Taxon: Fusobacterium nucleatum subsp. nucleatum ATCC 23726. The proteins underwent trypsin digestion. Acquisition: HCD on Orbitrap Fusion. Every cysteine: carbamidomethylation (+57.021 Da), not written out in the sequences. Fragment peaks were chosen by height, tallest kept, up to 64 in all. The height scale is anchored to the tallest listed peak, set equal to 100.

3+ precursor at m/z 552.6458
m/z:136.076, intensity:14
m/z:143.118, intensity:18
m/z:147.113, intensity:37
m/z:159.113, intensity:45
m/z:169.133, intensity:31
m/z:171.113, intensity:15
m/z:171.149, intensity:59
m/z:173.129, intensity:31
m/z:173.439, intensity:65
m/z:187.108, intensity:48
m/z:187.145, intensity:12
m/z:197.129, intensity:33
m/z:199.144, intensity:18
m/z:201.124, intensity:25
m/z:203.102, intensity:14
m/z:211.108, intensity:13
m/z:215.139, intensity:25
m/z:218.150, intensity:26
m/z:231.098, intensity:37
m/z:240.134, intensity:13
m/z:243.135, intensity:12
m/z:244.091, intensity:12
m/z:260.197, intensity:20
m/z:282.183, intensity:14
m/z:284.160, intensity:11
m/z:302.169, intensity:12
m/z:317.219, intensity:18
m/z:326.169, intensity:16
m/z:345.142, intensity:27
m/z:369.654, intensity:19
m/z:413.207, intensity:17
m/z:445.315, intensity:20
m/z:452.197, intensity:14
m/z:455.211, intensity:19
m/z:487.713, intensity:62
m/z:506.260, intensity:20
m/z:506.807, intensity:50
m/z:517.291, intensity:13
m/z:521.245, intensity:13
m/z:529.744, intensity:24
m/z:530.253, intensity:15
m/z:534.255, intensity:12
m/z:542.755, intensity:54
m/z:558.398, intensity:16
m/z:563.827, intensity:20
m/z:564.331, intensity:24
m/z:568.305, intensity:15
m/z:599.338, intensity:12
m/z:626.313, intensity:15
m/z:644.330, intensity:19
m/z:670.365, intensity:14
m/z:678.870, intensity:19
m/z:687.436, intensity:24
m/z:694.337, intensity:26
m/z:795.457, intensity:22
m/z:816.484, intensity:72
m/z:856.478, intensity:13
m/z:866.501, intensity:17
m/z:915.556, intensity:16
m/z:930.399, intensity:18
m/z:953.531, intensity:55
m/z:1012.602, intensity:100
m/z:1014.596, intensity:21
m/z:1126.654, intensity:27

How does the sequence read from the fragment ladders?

Given a precursor m/z of 552.6458 and a charge of 3+, the neutral mass equals 1654.916 Da.

y-ion series, C-terminus onward, starting at 19.018 (water plus a proton):
y1 147.113: +128.095 = K
y2 218.150: +71.037 = A
y3 317.219: +99.069 = V
y4 445.315: +128.096 = K
y5 558.398: +113.083 = L/I
y6 687.436: +129.038 = E
y7 816.484: +129.048 = E
y8 915.556: +99.072 = V
y9 1012.602: +97.046 = P
y10 1126.654: +114.052 = N
What is left from the last y ion to MH+: 529.27 = a gap (residues unknown)

Here is the b series, read from the N-terminus and starting from a proton (1.007):
b2 187.108: +186.101 = possibly S + V (order not shown)
b? 644.330: +457.222 = a gap (residues unknown)

Between the cleavages of b 187.108 and y 1126.654, by the precursor mass: 343.17 = a gap (residues unknown)

These singly charged ions give only part of the sequence: [gap 186.101][gap 343.17]NPVEELKVAK. L is written for L/I.

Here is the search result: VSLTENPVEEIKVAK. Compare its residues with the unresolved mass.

VS weighs 186.100, for the gap of 186.101.
LTE weighs 343.174, for the gap of 343.17.
The peptide's calculated mass is 1654.914 Da.

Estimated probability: 99%
Identified fragments:
147.113  y1
159.113  y3²⁺
187.108  b2
201.124  y2-NH3
218.150  y2
282.183  b3-H2O
284.160  int. SLT-H2O
302.169  int. SLT
317.219  y3
326.169  int. PVE
345.142  int. TEN
445.315  y4
455.211  int. PVEE
506.807  y9²⁺
558.398  y5
563.827  y10²⁺
564.331  y10²⁺+i
626.313  b6-H2O
644.330  b6
670.365  b12²⁺
678.870  y12²⁺
687.436  y6
816.484  y7
915.556  y8
1012.602  y9
1126.654  y10